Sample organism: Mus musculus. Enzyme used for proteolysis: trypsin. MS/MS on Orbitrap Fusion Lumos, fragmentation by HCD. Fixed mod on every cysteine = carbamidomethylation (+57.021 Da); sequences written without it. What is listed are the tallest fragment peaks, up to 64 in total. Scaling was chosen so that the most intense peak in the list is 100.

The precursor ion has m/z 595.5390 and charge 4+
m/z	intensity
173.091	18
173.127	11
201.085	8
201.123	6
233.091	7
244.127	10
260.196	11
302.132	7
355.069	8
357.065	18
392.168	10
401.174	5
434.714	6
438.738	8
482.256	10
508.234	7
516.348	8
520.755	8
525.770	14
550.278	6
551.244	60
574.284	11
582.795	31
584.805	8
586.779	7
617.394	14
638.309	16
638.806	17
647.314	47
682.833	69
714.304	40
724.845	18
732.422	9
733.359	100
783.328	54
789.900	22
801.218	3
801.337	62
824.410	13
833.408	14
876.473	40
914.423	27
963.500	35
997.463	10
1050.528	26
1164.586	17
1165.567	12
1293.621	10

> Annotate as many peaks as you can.
260.196 y2, 516.348 y4, 617.394 y5, 732.422 y6, 876.473 y8, 438.738 y8 2+, 963.500 y9, 482.256 y9 2+, 1050.528 y10, 525.770 y10 2+, 1164.586 y11, 582.795 y11 2+, 1293.621 y12, 647.314 y12 2+, 682.833 y13 2+, 733.359 y14 2+, 789.900 y15 2+, 833.408 y16 2+, 244.127 b2, 551.244 b5, 714.304 b6, 801.337 b7, 401.174 b7 2+, 914.423 b8, 508.234 b9 2+, 574.284 y11-NH3 2+, 638.309 y12-H2O 2+, 638.806 y12-NH3 2+, 724.845 y14-NH3 2+, 824.410 y16-H2O 2+, 783.328 b7-H2O, 392.168 b7-H2O 2+, 997.463 b9-H2O, 173.091 internal TA, 173.127 internal SL-CO, 201.085 internal AE, 201.123 internal SL, 302.132 internal TAE

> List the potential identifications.
KDSGYYSLTAENSSGSDTQKIK
Confidence: 99%

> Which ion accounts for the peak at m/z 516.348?
What appears at m/z 516.348 is y4, namely the last 4 residues (QKIK), charge 1+.